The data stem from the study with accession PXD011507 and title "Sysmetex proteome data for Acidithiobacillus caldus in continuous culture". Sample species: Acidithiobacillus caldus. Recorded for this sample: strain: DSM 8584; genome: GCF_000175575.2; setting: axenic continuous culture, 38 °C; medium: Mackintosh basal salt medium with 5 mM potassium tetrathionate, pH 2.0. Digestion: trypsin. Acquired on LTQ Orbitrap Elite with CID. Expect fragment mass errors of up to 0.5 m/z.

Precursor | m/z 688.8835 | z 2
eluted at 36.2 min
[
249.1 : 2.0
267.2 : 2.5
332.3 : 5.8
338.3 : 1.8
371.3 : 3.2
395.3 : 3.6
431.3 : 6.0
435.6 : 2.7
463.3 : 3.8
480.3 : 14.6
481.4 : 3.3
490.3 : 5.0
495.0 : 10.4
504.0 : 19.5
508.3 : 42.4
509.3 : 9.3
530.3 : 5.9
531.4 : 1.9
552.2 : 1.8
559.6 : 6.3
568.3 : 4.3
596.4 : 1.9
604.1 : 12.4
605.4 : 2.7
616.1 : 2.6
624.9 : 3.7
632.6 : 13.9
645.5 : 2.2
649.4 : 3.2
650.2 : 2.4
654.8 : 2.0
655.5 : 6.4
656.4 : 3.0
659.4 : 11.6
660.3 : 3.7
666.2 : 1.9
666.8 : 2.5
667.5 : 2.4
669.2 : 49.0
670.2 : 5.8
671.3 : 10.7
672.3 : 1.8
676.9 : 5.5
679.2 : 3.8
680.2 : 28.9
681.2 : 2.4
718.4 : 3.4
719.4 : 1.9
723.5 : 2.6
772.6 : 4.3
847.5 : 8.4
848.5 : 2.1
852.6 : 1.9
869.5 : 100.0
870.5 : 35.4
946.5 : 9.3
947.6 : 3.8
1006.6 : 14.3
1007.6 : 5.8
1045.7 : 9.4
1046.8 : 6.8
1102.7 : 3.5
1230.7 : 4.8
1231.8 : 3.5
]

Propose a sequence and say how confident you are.
LGAEHPIEVVGQK
Confidence in the match: 99%
Also possible: -

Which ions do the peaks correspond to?
332.3 -> y3 | 431.3 -> y4 | 530.3 -> y5 | 659.4 -> y6 | 772.6 -> y7 | 869.5 -> y8 | 1006.6 -> y9 | 504.0 -> y9++ | 568.3 -> y10++ | 604.1 -> y11++ | 632.6 -> y12++ | 371.3 -> b4 | 508.3 -> b5 | 605.4 -> b6 | 718.4 -> b7 | 847.5 -> b8 | 946.5 -> b9 | 1045.7 -> b10 | 1102.7 -> b11 | 1230.7 -> b12 | 495.0 -> y9-H2O++ | 490.3 -> b5-H2O | 480.3 -> a5 | 680.2 -> parent-H2O++ | 509.3 -> b5 isotope | 531.4 -> y5 isotope | 660.3 -> y6 isotope | 719.4 -> b7 isotope | 848.5 -> b8 isotope | 870.5 -> y8 isotope | 947.6 -> b9 isotope | 1007.6 -> y9 isotope | 1046.8 -> b10 isotope | 1231.8 -> b12 isotope